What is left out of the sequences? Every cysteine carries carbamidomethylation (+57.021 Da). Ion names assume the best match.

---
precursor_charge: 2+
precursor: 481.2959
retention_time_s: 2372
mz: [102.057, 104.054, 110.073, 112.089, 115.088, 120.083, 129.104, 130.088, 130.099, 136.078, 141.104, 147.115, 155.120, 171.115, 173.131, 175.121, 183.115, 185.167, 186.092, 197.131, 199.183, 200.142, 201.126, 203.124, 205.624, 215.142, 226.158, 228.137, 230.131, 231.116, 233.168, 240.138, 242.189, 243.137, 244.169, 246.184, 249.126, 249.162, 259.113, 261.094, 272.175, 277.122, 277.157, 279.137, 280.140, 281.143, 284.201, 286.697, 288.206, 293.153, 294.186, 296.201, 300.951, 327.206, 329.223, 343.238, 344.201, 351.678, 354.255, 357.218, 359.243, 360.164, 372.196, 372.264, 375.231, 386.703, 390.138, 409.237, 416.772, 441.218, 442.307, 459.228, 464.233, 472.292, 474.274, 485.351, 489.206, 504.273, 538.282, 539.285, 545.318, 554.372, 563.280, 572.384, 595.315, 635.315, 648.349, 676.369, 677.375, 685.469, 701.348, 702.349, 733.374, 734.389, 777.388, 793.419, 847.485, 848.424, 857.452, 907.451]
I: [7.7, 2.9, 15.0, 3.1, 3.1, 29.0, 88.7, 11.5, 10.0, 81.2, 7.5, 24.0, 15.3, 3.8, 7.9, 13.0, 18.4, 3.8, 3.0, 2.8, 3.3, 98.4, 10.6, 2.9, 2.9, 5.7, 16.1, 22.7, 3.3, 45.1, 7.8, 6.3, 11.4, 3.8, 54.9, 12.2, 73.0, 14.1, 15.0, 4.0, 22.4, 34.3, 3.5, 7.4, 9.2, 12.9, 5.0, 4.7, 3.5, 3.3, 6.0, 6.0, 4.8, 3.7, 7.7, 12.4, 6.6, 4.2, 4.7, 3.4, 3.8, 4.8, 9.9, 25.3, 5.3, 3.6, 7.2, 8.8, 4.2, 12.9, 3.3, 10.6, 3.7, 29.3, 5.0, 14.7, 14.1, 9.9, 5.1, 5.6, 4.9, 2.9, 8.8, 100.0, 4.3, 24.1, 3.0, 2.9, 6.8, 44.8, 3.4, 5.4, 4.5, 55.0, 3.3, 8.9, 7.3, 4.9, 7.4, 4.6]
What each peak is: a1 (102.057), imm(F) (120.083), y1-H2O (129.104), y1-NH3 (130.088), y1 (147.115), y2-H2O (226.158), y2 (244.169), a2 (249.126), b2-H2O (259.113), b2 (277.122), y5++ (286.697), SLK internal (329.223), y6++ (343.238), y3-H2O (354.255), b3-H2O (372.196), y3 (372.264), y7++ (416.772), ISLK internal (442.307), b4-H2O (459.228), parent-H2O++ (472.292), y4 (485.351), y5-H2O (554.372), y5 (572.384), y6 (685.469)
Interpretation: EFISLKPK
P(correct): 99%
Alternative assignments: none
Modifications: none
Theoretical neutral mass: 960.5644 Da
Precursor error: +13.3 ppm
Intensity explained: 44%
Protein match: ABC transporter ATP-binding protein (RAK27_16595, A0AAW9K7V0)
Position in protein: 451-458
Species: Carnobacterium maltaromaticum

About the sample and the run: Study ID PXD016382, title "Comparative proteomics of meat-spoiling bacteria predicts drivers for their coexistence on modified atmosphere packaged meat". The sample: material: bacterial cells; medium: meat simulation medium; time: exponential growth phase. Protease used: trypsin. Fragmentation: HCD; instrument: Q Exactive HF-X.